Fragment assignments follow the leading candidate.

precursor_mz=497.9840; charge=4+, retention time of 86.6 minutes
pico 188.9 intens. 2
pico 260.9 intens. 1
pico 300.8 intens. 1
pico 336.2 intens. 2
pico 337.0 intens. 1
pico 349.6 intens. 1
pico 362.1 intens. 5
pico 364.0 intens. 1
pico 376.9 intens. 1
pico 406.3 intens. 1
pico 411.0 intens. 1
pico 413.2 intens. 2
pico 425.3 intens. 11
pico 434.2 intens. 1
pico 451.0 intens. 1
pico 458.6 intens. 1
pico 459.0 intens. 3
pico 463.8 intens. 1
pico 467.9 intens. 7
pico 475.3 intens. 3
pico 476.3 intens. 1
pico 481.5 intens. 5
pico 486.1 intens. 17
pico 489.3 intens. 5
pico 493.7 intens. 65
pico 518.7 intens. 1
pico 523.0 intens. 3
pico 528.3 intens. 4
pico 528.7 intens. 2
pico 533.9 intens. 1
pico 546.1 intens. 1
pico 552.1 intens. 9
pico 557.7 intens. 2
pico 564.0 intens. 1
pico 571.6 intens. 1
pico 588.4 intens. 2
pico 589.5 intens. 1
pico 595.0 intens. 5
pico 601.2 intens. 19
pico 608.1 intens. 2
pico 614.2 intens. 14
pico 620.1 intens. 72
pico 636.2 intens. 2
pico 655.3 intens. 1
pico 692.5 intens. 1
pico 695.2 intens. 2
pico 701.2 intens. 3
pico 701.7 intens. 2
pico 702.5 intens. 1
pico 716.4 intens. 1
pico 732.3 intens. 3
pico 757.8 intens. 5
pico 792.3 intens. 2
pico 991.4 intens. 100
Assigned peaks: y4 = 362.1, y5 = 475.3, y6 = 588.4, y15+++ = 528.3, y16+++ = 552.1, y18+++ = 620.1, b6 = 601.2, b12+++ = 425.3, b13++ = 701.2, b13+++ = 467.9, b14++ = 757.8, parent-H2O++++ = 493.7, y5 isotope = 476.3
Proposed sequence: MGFAGHTATHDFQILSAGK
Confidence: 0.99
Elemental formula: C88H133N25O26S
Explained intensity: 51%
Backbone bonds with an ion: 8 of 18
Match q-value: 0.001
Protein: AtoD: acyl CoA:acetate/3-ketoacid CoA transferase, alpha subunit (atoD, K0NMI6)
Organism: Desulfobacula toluolica
Precursor neutral mass: 1987.907 Da

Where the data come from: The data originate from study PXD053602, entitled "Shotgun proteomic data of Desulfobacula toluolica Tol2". The sample derives from Desulfobacula toluolica Tol2. The sample: strain: Tol2; material: cells. Proteolytic enzyme: trypsin. Mass spectrometer: Bruker Daltonics amaZon series. Expect fragment mass errors of up to 0.5 m/z.